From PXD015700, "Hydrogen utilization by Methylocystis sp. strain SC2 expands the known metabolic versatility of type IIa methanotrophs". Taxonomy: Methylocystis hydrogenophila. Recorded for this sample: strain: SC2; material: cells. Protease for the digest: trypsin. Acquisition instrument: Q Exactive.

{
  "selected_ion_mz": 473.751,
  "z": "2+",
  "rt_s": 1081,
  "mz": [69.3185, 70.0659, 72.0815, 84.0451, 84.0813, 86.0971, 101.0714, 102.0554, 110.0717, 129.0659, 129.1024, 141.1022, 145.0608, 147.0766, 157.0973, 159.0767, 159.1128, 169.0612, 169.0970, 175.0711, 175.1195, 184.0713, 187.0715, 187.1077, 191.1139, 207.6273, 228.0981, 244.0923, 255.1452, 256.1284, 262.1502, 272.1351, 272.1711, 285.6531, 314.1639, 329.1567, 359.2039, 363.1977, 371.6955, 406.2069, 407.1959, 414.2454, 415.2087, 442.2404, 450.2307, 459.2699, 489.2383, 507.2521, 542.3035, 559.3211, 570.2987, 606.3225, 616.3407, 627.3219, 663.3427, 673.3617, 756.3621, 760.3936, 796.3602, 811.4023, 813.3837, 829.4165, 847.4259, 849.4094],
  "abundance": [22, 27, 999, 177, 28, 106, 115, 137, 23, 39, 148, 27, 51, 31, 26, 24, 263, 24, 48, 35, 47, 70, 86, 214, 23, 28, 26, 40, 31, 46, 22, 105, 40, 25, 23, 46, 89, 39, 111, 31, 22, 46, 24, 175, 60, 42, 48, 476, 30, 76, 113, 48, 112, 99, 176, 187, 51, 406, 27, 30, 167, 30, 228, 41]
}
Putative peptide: VSSGGSLSPR (0.99)
Modifications: none; Formula: C38H67N13O15; Monoisotopic mass: 945.4880 Da; Share of listed intensity explained: 52%; Bond coverage: 8 of 9; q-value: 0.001; Precursor neutral mass: 945.487 Da
Peak labels: y1 +R at 175.12, y2 +P at 272.17, y3 +S at 359.20, y5 +SL at 559.32, y6 +G at 616.34, y7 +G at 673.36, y8 +S at 760.39, y9 +S at 847.43, b2 +VS at 187.11, y2-NH3 at 255.15, y8-H2O 2+ at 371.70, y9-H2O at 829.42, y9-H2O 2+ at 415.21, b2-H2O at 169.10, b3-H2O at 256.13, a2 at 159.11, int. SG at 145.06, int. SS-CO at 147.08, int. SS at 175.07, Imm-P at 70.07, Imm-V at 72.08, Imm-L/I at 86.10